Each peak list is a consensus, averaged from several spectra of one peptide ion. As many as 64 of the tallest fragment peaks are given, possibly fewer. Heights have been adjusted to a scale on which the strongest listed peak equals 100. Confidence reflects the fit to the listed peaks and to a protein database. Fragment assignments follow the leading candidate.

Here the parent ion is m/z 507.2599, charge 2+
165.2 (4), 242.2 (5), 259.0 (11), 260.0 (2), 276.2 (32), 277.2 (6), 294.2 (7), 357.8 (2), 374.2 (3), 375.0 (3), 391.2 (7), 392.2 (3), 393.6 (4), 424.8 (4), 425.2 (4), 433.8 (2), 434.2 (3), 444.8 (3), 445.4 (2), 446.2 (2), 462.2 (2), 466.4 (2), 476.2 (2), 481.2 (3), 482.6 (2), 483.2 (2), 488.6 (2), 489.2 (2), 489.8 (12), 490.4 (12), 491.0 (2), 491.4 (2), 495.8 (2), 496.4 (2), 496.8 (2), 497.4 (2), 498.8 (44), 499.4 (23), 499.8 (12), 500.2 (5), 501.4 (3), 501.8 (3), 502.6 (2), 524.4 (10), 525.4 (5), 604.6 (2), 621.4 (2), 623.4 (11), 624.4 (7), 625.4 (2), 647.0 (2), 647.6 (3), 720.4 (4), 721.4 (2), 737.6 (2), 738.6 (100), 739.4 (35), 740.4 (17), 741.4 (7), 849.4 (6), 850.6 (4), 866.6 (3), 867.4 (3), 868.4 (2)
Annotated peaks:
| m/z | ion |
|---|---|
| 294.2 | y(2) |
| 524.4 | y(4) |
| 623.4 | y(5) |
| 738.6 | y(6) |
| 866.6 | y(7) |
| 276.2 | b(2) |
| 391.2 | b(3) |
| 490.4 | b(4) |
| 374.2 | b(3)-NH3 |
| 392.2 | b(3) isotope |
| 525.4 | y(4) isotope |
| 739.4 | y(6) isotope |
Leading candidate: FQDVMVFK, probability 99%
Modifications: none
Monoisotopic mass: 1012.5052 Da
Share of listed intensity explained: 48%
Order not shown by the fragments: M5-V6, F7-K8

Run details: Sample organism: Danio rerio. Fragmentation was carried out by CID. MS2 resolution: low (0.5 m/z tolerance).